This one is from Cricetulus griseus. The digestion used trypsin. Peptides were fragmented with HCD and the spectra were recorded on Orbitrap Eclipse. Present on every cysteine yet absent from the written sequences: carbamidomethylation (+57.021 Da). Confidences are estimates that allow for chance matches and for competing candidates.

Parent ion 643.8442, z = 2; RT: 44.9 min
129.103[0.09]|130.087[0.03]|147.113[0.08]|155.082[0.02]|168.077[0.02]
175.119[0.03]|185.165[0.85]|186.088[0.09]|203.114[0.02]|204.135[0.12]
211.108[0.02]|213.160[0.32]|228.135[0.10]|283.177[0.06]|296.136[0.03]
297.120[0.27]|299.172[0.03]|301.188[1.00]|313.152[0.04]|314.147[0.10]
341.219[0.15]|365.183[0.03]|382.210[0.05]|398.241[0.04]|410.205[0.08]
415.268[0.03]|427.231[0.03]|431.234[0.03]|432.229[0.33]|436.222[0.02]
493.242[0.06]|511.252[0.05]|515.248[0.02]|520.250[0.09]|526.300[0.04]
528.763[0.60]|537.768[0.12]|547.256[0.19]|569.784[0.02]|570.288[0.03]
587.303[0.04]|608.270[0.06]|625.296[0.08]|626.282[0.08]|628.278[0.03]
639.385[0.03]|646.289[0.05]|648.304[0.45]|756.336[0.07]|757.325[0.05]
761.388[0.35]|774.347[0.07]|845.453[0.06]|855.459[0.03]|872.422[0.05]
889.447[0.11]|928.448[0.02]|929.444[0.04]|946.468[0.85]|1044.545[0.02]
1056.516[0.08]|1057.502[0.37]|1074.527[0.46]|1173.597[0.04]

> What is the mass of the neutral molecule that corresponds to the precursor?
Taking the proton mass 1.00728 off the m/z and then multiplying by 2 gives 1285.674 Da.

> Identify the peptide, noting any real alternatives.
LVQGQLTDMPGK
ID confidence: 99%

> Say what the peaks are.
y1-H2O at 129.103, y1-NH3 at 130.087, y1 at 147.113, int. PG at 155.082, a2 at 185.165, int. QG at 186.088, y2 at 204.135, b2 at 213.160, int. VQ at 228.135, y3-H2O at 283.177, int. GQL at 299.172, y3 at 301.188, int. QGQ at 314.147, b3 at 341.219, b4 at 398.241, int. QGQL at 427.231, y4 at 432.229, y8-H2O++ at 436.222, b5 at 526.300, y10-H2O++ at 528.763, y10++ at 537.768, y5 at 547.256, y11++ at 587.303, b6 at 639.385, y6 at 648.304, y7 at 761.388, b8 at 855.459, y8-NH3 at 872.422, y8 at 889.447, y9-NH3 at 929.444, y9 at 946.468, y10-H2O at 1056.516, y10-NH3 at 1057.502, y10 at 1074.527, y11 at 1173.597

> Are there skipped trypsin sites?
None were missed.

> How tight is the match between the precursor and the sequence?
Using the theoretical m/z of 643.8423, one obtains an error of +3.0 ppm.